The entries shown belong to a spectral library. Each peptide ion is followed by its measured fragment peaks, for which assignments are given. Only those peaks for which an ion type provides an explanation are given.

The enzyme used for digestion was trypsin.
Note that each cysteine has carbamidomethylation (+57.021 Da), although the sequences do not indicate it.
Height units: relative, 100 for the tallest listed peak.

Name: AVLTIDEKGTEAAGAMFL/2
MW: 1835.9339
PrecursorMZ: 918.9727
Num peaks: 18
143.118 40 a2
171.113 70 b2
260.107 18 internal-GAM
279.171 100 y2
284.197 41 b3
367.235 47 b4-H2O
385.246 38 b4
459.209 48 internal-TIDE
480.321 33 b5-H2O
579.312 17 b11^2
614.826 24 b12^2
615.322 26 b12^2 iso1
650.347 18 b13^2
669.850 26 b14-H2O^2
678.857 39 b14^2
910.465 19 parent-NH3^2
1157.604 16 b11
1427.732 27 b15
ID confidence: confident